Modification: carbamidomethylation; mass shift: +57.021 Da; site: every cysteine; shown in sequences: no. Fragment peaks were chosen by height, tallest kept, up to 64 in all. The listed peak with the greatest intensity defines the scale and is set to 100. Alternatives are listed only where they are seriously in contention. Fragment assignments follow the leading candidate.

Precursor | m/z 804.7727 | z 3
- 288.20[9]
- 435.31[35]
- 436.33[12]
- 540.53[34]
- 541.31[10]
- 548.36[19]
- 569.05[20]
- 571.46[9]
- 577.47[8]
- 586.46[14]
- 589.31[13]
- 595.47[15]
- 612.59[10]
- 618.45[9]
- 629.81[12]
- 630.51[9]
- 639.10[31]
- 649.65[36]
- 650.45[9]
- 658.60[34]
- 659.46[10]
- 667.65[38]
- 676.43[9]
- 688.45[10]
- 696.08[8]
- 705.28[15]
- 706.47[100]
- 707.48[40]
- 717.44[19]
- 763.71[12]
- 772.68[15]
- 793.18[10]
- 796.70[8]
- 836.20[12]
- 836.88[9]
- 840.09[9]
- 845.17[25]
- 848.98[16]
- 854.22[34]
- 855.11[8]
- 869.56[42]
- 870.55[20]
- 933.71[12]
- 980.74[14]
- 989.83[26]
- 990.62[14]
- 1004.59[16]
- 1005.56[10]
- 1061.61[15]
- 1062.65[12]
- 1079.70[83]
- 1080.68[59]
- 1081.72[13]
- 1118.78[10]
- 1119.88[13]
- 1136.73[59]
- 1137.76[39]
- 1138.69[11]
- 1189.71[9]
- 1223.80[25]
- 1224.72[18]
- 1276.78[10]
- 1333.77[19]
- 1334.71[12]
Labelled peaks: 288.20: y2, 435.31: y3, 548.36: y4, 649.65: y5, 706.47: y6, 869.56: y7, 1079.70: y9, 540.53: y9^2+, 1136.73: y10, 569.05: y10^2+, 1223.80: y11, 612.59: y11^2+, 676.43: y13^2+, 705.28: y14^2+, 618.45: b6, 717.44: b7, 1004.59: b10, 1061.61: b11, 1189.71: b13, 595.47: b13^2+, 639.10: b14^2+, 1333.77: b15, 667.65: b15^2+, 772.68: b17^2+, 854.22: b18^2+, 989.83: b21^2+, 1119.88: b23^2+, 688.45: y6-H2O, 696.08: y14-H2O^2+, 586.46: b13-H2O^2+, 658.60: b15-H2O^2+, 763.71: b17-H2O^2+, 845.17: b18-H2O^2+, 980.74: b21-H2O^2+, 1118.78: b12 or y10-H2O, 1276.78: b14 or y12-H2O, 436.33: y3 M+1, 707.48: y6 M+1, 870.55: y7 M+1, 1005.56: b10 M+1, 1080.68: y9 M+1, 1137.76: y10 M+1, 1224.72: y11 M+1, 1334.71: b15 M+1
Best match: KAGM[Oxidation]TLVSTVGGASGPLYGTLFLR (secure)
Elemental formula: C108H178N28O32S | Theoretical neutral mass: 2411.2883 Da | Mass error: +3.3 ppm | Matched intensity: 84% | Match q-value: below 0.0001 | Neutral mass: 2411.296 Da | Residues whose order the peaks leave open: K1-L6, S8-V10, G12-A13, P16-L17

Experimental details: The sample was taken from Cutibacterium granulosum DSM 20700. Peptides were produced with trypsin as the protease. How were the spectra acquired? On Orbitrap Fusion Lumos, using CID. Fragment m/z values are accurate only to about 0.5.